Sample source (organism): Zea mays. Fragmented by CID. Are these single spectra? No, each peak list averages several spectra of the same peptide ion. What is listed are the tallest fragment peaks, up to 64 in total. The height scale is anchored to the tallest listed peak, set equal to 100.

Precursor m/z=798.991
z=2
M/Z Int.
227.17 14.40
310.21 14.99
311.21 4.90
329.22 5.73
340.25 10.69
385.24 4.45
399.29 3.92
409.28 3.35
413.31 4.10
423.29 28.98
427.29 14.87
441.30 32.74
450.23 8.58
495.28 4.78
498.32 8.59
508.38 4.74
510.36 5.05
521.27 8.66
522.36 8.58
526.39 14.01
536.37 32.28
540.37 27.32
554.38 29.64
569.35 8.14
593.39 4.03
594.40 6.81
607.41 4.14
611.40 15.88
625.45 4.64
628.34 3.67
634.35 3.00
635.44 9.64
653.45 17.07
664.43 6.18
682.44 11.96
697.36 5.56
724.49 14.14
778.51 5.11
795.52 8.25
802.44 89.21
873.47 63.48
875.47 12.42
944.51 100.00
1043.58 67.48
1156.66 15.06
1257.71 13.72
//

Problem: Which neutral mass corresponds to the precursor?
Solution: First m/z − 1.00728, then × 2: 1595.967 Da.

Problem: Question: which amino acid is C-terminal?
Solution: K, lysine.

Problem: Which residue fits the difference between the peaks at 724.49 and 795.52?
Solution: The separation is 71.03, consistent with alanine (A) at residue mass 71.04.

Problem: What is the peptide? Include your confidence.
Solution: LLITLVAAPALAMATK
How sure: 99%

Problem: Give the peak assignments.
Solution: 227.17 [b2], 340.25 [b3], 385.24 [internal TLVA], 413.31 [a4], 423.29 [b4-H2O], 427.29 [internal ITLV], 441.30 [b4], 450.23 [y4], 521.27 [y5], 526.39 [a5], 536.37 [b5-H2O], 554.38 [b5], 625.45 [a6], 634.35 [y6], 635.44 [b6-H2O], 653.45 [b6], 724.49 [b7], 795.52 [b8], 802.44 [y8], 873.47 [y9], 944.51 [y10], 1043.58 [y11], 1156.66 [y12], 1257.71 [y13]